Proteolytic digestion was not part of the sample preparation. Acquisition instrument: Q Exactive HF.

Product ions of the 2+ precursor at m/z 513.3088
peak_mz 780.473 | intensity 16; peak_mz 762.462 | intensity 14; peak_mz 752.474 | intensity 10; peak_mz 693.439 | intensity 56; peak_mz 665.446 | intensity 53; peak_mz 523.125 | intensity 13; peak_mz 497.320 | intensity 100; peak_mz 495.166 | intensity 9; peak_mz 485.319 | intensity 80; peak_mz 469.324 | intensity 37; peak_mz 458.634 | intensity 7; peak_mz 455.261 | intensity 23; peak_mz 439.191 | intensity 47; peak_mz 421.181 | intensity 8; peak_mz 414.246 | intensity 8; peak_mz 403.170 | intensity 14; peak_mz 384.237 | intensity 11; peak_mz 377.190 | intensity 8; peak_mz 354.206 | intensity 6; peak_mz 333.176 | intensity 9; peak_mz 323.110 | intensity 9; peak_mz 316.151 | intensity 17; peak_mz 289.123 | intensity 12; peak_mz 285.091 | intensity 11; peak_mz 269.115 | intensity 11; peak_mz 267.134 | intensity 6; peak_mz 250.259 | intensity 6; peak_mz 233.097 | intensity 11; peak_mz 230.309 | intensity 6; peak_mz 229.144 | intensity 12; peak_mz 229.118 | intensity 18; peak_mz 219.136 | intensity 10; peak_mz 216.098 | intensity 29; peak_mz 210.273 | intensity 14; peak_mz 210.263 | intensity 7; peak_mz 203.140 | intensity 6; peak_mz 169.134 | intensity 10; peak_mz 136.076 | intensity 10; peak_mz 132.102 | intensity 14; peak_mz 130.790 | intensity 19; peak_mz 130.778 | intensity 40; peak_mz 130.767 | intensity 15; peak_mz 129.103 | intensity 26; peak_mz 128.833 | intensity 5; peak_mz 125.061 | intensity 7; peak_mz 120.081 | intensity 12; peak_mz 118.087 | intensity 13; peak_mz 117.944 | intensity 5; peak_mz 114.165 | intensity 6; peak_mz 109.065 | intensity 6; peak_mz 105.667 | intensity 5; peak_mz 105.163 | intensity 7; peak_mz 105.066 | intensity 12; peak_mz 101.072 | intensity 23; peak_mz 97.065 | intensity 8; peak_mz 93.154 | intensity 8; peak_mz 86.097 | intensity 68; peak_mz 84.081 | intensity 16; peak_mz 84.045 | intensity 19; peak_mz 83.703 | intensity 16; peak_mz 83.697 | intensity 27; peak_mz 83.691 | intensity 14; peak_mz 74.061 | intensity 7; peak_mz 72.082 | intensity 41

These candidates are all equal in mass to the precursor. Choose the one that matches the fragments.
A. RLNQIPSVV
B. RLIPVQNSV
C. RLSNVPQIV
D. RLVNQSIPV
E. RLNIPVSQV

Result: E, RLNIPVSQV. The number of matched b and y ions is 2 for A, 1 for B, 1 for C, 1 for D and 6 for E.

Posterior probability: 99%
Fragment matches: 72.082: immonium V, 84.045: immonium Q-NH3, 86.097: immonium L/I, 101.072: immonium Q, 118.087: y1, 229.118: y2-NH3, 316.151: y3-NH3, 333.176: y3, 384.237: b3, 469.324: a4, 497.320: b4, 665.446: a6, 693.439: b6, 752.474: a7, 762.462: b7-H2O, 780.473: b7